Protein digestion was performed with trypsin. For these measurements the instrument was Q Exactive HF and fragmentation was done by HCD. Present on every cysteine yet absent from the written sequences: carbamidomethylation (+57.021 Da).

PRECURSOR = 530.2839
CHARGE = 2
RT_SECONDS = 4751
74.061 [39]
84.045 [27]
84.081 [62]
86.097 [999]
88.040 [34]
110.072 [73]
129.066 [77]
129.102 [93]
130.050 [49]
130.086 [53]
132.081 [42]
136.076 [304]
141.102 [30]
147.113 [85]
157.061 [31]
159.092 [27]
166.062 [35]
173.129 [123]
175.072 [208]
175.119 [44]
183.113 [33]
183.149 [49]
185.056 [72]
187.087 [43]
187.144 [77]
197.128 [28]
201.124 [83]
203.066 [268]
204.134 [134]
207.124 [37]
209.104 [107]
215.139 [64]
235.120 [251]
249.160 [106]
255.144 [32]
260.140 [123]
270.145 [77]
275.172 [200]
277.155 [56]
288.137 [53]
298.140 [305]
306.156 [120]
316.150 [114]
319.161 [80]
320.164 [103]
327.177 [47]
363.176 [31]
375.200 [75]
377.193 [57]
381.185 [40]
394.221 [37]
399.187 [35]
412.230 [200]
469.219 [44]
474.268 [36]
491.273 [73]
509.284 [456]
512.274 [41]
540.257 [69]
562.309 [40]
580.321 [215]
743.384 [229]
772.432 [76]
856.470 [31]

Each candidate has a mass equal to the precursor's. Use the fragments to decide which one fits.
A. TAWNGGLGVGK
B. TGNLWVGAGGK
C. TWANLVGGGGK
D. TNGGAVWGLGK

C; TWANLVGGGGK. Count of matched b and y ions: 2 for A, 3 for B, 6 for C and 3 for D.

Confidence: 99%
Peak assignments: 147.113 is y(1), 204.134 is y(2), 375.200 is y(5), 474.268 is y(6), 772.432 is y(9), 288.137 is b(2), 129.102 is y(1)-H2O, 130.086 is y(1)-NH3, 74.061 is a(1), 260.140 is a(2), 84.081 is imm(K-NH3), 86.097 is imm(L/I), 159.092 is imm(W)